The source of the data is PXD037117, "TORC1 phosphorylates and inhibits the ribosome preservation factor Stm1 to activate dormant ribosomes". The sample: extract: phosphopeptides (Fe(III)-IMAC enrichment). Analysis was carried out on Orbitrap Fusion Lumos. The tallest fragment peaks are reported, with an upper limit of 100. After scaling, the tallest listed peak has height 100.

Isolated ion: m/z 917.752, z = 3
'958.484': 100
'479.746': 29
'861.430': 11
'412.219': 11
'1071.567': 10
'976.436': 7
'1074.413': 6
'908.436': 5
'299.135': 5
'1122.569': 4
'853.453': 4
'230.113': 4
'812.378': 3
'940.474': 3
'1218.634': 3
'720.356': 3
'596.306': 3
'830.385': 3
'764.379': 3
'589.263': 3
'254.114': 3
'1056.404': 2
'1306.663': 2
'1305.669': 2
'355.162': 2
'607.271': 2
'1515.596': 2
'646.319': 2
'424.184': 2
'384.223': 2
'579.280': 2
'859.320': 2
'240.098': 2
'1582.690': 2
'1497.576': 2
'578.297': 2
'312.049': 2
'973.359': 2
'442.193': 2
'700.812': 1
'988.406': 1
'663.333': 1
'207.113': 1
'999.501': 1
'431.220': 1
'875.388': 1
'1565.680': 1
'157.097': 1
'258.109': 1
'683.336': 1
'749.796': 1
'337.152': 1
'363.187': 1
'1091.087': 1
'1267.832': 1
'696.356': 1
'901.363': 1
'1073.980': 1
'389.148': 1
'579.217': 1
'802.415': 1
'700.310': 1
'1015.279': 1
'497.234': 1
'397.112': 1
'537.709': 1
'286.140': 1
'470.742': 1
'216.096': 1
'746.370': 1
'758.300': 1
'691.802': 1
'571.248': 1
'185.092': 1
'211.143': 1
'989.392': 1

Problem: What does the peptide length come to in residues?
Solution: Length: 25 residues.

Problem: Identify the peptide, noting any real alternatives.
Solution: TQS[Phospho]ISFDNTPSSTSFIPPTNSVSEK [fairly high, 85%]; T[Phospho]QSISFDNTPSSTSFIPPTNSVSEK [very low, 10%]
The peaks do not settle the modification site.

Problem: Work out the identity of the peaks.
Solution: 157.097 int(PS-CO); 185.092 int(PS); 211.143 int(IP); 216.096 int(NT); 230.113 b2+; 286.140 int(TPS); 299.135 b3-H3PO4+; 363.187 y3+; 397.112 b3+; 412.219 b4-H3PO4+; 431.220 y8++; 470.742 y9-H2O++; 479.746 y9++; 497.234 int(PPTNS); 579.217 b5-H2O+; 596.306 int(PPTNSV); 607.271 int(PSSTSF); 646.319 b6-H3PO4+; 663.333 y6+; 746.370 y7-H2O+; 764.379 y7+; 859.320 b7+; 861.430 y8+; 875.388 b8-H3PO4+; 940.474 y9-H2O+; 958.484 y9+; 973.359 b8+; 976.436 b9-H3PO4+; 1056.404 b9-H2O+; 1071.567 y10+; 1074.413 b9+; 1218.634 y11+; 1305.669 y12+; 1306.663 y12+ iso1; 1515.596 b14-H2O+; 1582.690 b15-H3PO4+

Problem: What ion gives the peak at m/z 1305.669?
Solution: The signal at m/z 1305.669 corresponds to y12+, namely the last 12 residues (SFIPPTNSVSEK), charge 1+.